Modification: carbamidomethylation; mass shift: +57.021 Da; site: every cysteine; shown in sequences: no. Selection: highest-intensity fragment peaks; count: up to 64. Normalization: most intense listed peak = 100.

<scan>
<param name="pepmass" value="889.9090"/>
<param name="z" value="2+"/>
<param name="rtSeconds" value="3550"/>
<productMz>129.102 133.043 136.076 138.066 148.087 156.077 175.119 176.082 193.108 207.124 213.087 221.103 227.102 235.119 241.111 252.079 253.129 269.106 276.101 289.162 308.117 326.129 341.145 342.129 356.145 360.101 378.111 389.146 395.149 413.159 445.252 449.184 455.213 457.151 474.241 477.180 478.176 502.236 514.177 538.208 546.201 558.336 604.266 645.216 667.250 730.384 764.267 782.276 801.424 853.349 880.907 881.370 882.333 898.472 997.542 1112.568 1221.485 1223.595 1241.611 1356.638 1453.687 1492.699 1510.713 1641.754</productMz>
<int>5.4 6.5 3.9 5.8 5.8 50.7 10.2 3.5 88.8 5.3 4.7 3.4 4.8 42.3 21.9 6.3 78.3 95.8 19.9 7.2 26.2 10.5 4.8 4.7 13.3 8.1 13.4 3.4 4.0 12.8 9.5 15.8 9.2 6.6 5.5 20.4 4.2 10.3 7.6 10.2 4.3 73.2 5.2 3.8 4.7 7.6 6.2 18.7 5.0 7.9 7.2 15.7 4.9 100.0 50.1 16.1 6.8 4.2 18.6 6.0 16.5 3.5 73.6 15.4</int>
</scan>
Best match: HMGPDEDVPAGDIGVGGR
Estimated confidence: high, 99%
Modifications: none; Elemental formula: C73H115N23O27S; Calculated mass: 1777.8053 Da; Precursor mass error: -1.1 ppm; Backbone bonds with an ion: 14 of 17
Peak assignments: y1 (175.119), y3 (289.162), y5 (445.252), y6 (558.336), y8 (730.384), y9 (801.424), y10 (898.472), y11 (997.542), y12 (1112.568), y13 (1241.611), y14 (1356.638), y15 (1453.687), y16 (1510.713), y17 (1641.754), b2 (269.106), b3 (326.129), b5 (538.208), b6 (667.250), b7 (782.276), b12 (1221.485), y13-H2O (1223.595), y16-H2O (1492.699), b3-H2O (308.117), b7-H2O (764.267), a2 (241.111), parent-H2O++ (880.907), internal-PD (213.087), internal-PAGD (341.145), internal-PDE (342.129), internal-DED (360.101)

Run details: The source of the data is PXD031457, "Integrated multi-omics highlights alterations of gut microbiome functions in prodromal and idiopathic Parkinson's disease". Fecal proteins reduced (DTT), alkylated (iodoacetamide), SP3 bead clean-up, trypsin digestion, two peptide elution fractions; nanoLC on Acclaim PepMap C18 coupled via TriVersa NanoMate to Q Exactive HF, full MS 350-1550 m/z at 120,000 resolution, label-free. Conditions of this sample: organism: human gut metagenome; material: feces. The peptides result from digestion with trypsin. The experiment used Q Exactive HF as its mass spectrometer.